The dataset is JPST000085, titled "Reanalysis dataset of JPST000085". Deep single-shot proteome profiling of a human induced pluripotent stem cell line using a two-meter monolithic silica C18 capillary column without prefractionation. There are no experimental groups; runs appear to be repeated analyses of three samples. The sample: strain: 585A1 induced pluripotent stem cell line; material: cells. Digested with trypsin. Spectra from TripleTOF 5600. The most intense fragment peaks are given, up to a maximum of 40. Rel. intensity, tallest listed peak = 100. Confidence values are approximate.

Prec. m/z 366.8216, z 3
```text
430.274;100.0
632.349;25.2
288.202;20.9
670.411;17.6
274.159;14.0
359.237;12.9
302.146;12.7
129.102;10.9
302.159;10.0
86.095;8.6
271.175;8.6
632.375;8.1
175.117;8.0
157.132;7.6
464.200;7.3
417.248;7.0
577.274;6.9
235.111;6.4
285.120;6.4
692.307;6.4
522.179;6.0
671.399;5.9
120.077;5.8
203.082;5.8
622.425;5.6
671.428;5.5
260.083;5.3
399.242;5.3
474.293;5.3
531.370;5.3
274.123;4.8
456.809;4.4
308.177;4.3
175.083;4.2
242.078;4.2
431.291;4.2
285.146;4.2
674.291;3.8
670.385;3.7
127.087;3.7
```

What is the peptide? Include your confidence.
GSDFDC[Carbamidomethyl]ELR 0.99

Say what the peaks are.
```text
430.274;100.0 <unassigned>
632.349;25.2 <unassigned>
288.202;20.9 <y2>
670.411;17.6 <unassigned>
274.159;14.0 <unassigned>
359.237;12.9 <unassigned>
302.146;12.7 <unassigned>
129.102;10.9 <unassigned>
302.159;10.0 <unassigned>
86.095;8.6 <imm. L/I>
271.175;8.6 <y2-NH3>
632.375;8.1 <unassigned>
175.117;8.0 <y1>
157.132;7.6 <unassigned>
464.200;7.3 <unassigned>
417.248;7.0 <y3>
577.274;6.9 <y4>
235.111;6.4 <unassigned>
285.120;6.4 <unassigned>
692.307;6.4 <y5>
522.179;6.0 <b5>
671.399;5.9 <unassigned>
120.077;5.8 <unassigned>
203.082;5.8 <unassigned>
622.425;5.6 <unassigned>
671.428;5.5 <unassigned>
260.083;5.3 <b3>
399.242;5.3 <y3-H2O>
474.293;5.3 <unassigned>
531.370;5.3 <unassigned>
274.123;4.8 <unassigned>
456.809;4.4 <unassigned>
308.177;4.3 <unassigned>
175.083;4.2 <unassigned>
242.078;4.2 <b3-H2O>
431.291;4.2 <unassigned>
285.146;4.2 <unassigned>
674.291;3.8 <y5-H2O>
670.385;3.7 <unassigned>
127.087;3.7 <unassigned>
```

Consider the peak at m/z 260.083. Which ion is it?
The peak at m/z 260.083 belongs to b3, i.e. the first 3 residues (GSD), charge 1+.

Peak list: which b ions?
b3 and b5.

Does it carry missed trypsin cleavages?
No missed cleavages.